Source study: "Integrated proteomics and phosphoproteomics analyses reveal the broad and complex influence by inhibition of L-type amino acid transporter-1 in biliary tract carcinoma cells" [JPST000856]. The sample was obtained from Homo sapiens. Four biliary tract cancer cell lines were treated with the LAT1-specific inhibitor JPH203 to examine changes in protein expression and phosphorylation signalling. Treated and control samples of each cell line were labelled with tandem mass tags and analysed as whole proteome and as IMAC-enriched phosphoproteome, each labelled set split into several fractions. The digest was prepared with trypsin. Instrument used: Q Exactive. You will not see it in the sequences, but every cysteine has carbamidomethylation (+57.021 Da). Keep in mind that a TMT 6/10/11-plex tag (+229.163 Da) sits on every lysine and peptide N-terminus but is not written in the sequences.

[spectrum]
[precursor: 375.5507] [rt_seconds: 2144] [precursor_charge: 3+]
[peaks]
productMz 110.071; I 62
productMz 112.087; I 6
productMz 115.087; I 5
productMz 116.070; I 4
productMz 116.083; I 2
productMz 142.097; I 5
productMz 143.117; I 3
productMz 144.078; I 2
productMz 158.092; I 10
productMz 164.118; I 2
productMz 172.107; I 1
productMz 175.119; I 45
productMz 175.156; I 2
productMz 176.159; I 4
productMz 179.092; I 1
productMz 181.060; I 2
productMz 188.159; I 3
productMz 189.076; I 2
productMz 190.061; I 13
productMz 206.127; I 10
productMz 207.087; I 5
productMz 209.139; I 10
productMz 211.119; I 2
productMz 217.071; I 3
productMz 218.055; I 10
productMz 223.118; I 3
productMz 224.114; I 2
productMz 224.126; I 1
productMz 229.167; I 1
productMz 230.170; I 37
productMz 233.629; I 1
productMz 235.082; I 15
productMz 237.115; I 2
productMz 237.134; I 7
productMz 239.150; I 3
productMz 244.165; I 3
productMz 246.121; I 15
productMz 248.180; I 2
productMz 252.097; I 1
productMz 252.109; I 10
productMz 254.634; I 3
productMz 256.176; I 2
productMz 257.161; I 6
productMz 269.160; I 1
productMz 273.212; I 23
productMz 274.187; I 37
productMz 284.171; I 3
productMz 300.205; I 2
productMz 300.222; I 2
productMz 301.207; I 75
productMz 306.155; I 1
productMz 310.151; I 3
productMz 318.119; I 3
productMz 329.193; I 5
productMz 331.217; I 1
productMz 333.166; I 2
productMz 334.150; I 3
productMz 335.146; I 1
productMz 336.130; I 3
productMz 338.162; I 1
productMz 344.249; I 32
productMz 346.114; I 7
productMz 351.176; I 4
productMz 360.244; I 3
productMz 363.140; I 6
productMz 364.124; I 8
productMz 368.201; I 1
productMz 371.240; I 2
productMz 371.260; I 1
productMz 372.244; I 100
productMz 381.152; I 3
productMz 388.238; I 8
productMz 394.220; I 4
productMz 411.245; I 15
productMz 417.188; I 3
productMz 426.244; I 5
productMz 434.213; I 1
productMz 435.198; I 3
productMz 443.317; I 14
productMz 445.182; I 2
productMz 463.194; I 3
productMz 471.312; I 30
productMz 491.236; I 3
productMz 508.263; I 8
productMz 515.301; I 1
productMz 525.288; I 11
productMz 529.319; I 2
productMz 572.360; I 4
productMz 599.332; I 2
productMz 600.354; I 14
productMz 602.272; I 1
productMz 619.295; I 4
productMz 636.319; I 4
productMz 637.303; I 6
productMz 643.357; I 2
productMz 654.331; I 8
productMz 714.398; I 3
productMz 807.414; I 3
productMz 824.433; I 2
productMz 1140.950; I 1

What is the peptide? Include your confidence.
AAVENHVR [99%]

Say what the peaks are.
110.071 H immonium; 112.087 R-NH3 immonium; 158.092 y1-NH3; 175.119 y1; 206.127 y3 2+; 209.139 int HV-CO; 224.114 int NH-CO; 230.170 tag ion; 237.134 int HV; 252.109 int NH; 254.634 y4-NH3 2+; 256.176 y2-H2O; 257.161 y2-NH3; 273.212 a1; 274.187 y2; 301.207 b1; 344.249 a2; 351.176 int NHV; 363.140 int ENH-H2O; 368.201 y6-H2O 2+; 372.244 b2; 381.152 int ENH; 394.220 y3-NH3; 411.245 y3; 443.317 a3; 471.312 b3; 508.263 y4-NH3; 525.288 y4; 572.360 a4; 600.354 b4; 636.319 y5-H2O; 637.303 y5-NH3; 654.331 y5; 714.398 b5; 807.414 y7-NH3; 824.433 y7

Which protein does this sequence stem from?
Ribose-5-phosphate isomerase (RPIA, P49247), residues 88 to 95.